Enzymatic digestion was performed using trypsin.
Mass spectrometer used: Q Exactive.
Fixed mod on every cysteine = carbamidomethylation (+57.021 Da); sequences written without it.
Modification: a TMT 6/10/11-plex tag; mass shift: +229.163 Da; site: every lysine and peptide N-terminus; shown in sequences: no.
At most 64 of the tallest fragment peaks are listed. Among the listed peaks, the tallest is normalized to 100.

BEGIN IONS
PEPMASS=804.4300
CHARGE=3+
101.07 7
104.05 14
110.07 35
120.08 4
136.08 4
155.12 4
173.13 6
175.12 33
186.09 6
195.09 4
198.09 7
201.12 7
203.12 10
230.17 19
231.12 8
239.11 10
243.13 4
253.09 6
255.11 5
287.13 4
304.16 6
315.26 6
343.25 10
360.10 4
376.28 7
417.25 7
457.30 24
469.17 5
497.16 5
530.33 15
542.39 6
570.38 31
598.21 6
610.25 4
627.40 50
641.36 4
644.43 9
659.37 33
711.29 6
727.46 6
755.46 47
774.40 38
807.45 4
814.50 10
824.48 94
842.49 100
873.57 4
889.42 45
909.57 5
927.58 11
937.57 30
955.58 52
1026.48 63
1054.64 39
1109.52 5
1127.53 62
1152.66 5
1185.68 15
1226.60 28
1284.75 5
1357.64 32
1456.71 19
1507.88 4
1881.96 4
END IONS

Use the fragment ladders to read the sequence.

Charge 3+ and m/z 804.4300 put the neutral mass of the precursor at 2410.268 Da.

Take water plus a proton (19.018) as the start and read the y series from the C-terminus:
y1 175.12: +156.10 = R
y2 304.16: +129.04 = E
y3 417.25: +113.09 = L/I
y4 530.33: +113.08 = L/I
y5 659.37: +129.04 = E
y6 774.40: +115.03 = D
y7 889.42: +115.02 = D
y8 1026.48: +137.06 = H
y9 1127.53: +101.05 = T
y10 1226.60: +99.07 = V
y11 1357.64: +131.04 = M
y12 1456.71: +99.07 = V
What is left from the last y ion to MH+: 954.57 = residues not identified by this step

Start at 1.007 (a proton) and follow the b series from the N-terminus:
b1 343.25: +342.24 = L/I with the terminal +229.16
b2 457.30: +114.05 = N
b3 570.38: +113.08 = L/I
b4 627.40: +57.02 = G
b5 755.46: +128.06 = Q
b6 842.49: +87.03 = S
b7 955.58: +113.09 = L/I
b8 1054.64: +99.06 = V
b9 1185.68: +131.04 = M
b10 1284.75: +99.07 = V
b 1881.96: +597.21 = residues not identified by this step

INLGQSIVMVTHDDEIIER matches; calculated mass 2410.273 Da. The ladders do not distinguish L from I.

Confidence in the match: 0.99
Assignments:
101.07  immonium Q
104.05  immonium M
110.07  immonium H
173.13  SI-CO internal
175.12  y1
186.09  GQ internal
201.12  SI internal
203.12  VM-CO internal
230.17  intact tag
231.12  VM internal
239.11  TH internal
243.13  EI internal
253.09  HD internal
287.13  y2-NH3
304.16  y2
315.26  a1
343.25  b1
360.10  DDE internal
417.25  y3
457.30  b2
469.17  THDD internal
497.16  HDDE internal
530.33  y4
542.39  a3
570.38  b3
627.40  b4
641.36  y5-H2O
659.37  y5
727.46  a5
755.46  b5
774.40  y6
814.50  a6
824.48  b6-H2O
842.49  b6
889.42  y7
927.58  a7
937.57  b7-H2O
955.58  b7
1026.48  y8
1054.64  b8
1109.52  y9-H2O
1127.53  y9
1185.68  b9
1226.60  y10
1284.75  b10
1357.64  y11
1456.71  y12
1881.96  b15